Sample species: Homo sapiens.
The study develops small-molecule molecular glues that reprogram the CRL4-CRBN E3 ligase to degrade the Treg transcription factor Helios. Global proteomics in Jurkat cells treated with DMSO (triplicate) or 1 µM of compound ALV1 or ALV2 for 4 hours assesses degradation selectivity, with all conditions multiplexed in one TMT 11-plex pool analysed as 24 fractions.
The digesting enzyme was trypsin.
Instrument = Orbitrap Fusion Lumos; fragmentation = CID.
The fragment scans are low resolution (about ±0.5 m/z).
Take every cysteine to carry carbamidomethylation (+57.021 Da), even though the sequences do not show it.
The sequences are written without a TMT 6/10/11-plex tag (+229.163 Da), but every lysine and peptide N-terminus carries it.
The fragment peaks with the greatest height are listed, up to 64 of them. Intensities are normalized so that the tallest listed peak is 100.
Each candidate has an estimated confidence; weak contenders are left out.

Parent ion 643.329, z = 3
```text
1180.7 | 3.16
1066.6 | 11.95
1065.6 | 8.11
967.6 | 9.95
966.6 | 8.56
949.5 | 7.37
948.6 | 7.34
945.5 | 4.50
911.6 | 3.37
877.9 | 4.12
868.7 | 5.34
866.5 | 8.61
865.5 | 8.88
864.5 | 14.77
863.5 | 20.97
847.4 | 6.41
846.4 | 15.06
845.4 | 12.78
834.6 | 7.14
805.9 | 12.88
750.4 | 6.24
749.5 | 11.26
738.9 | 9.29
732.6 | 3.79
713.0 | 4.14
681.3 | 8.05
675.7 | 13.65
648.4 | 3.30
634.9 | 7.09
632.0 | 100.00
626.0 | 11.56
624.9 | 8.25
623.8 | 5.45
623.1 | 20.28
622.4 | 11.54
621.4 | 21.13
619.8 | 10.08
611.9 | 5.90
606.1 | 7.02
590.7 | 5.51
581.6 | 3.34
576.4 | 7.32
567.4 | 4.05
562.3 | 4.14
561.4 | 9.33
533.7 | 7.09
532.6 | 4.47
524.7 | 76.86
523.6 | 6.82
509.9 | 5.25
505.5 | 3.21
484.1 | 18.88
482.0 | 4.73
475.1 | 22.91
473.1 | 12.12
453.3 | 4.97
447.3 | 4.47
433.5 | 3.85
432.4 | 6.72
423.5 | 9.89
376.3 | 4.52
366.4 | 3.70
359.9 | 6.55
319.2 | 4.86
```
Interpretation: DLYPFTVNTSNQGSR
Posterior probability: 0.99
Modified residues: only the fixed ones
Theoretical neutral mass: 1926.9638 Da
Backbone bonds with an ion: 10 of 14
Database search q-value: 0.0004
Protein match: Dedicator of cytokinesis protein 10 (DOCK10, Q96BY6)
Taxon: Homo sapiens
Neutral mass: 1926.965 Da
Order taken from the database: D1-Y3, G13-R15
Explained peaks: b9-H2O²⁺ 632.0 | b7-H2O²⁺ 524.7 | b3 621.4 | y8 863.5 | b6²⁺ 484.1 | y8-NH3 846.4 | y8+i 864.5 | b12²⁺ 805.9 | y7 749.5 | y8-H2O²⁺ 423.5 | y5 561.4 | b6 966.6 | b7 1065.6 | b6-H2O 948.6 | y11²⁺ 606.1 | y8²⁺ 432.4 | y8-NH3+i 847.4 | y7+i 750.4 | y3 319.2 | y9²⁺ 482.0 | y9-NH3 945.5 | y4 447.3 | y10²⁺ 532.6 | y5+i 562.3 | y6 648.4